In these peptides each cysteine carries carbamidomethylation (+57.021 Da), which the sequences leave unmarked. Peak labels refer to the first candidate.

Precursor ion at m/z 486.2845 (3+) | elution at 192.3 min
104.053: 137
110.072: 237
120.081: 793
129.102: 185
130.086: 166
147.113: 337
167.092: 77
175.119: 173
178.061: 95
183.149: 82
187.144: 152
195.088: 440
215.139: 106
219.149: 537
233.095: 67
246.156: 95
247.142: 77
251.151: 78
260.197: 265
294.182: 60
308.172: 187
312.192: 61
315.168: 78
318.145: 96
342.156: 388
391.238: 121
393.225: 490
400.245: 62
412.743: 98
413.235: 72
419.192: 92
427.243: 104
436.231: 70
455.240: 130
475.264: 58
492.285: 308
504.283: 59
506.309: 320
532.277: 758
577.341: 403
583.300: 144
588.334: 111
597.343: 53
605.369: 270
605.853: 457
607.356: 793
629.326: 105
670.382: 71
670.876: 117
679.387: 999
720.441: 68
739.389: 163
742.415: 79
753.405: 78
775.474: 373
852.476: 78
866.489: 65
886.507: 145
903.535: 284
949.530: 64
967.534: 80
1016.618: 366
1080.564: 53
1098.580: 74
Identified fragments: 147.113 -> y1 +K, 260.197 -> y2 +I, 391.238 -> y3 +M, 492.285 -> y4 +T, 605.369 -> y5 +L, 775.474 -> y7 +GL, 903.535 -> y8 +Q, 1016.618 -> y9 +L, 577.341 -> y10++ +H, 605.853 -> y11++ +G, 679.387 -> y12++ +F, 247.142 -> b2 +VF, 739.389 -> b7, 852.476 -> b8 +L, 129.102 -> y1-H2O, 130.086 -> y1-NH3, 294.182 -> y5-H2O++, 886.507 -> y8-NH3, 597.343 -> y11-NH3++, 670.382 -> y12-H2O++, 670.876 -> y12-NH3++, 219.149 -> a2, 167.092 -> int(GH-CO), 187.144 -> int(LT-CO), 195.088 -> int(GH), 215.139 -> int(LT), 233.095 -> int(TM), 251.151 -> int(HL), 308.172 -> int(GHL), 342.156 -> int(FGH), 436.231 -> int(GHLQ), 455.240 -> int(FGHL), 104.053 -> Imm-M, 110.072 -> Imm-H, 120.081 -> Imm-F
Putative IDs: {"VFGHLQGLLTMIK": "secure"}
Formula: C68H113N17O16S; Theoretical neutral mass: 1455.8272 Da; Precursor error: +3.1 ppm; Bonds covered: 12 of 12; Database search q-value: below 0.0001; Precursor neutral mass: 1455.832 Da

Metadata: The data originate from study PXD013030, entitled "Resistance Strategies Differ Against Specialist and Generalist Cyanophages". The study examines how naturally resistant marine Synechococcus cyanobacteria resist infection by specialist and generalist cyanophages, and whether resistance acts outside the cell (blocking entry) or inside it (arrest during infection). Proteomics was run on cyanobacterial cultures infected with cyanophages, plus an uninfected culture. Recorded for this sample: organism: Synechococcus; treatment: cyanophage infection. Enzyme: trypsin. Mass spectrometer Q Exactive, fragmentation HCD.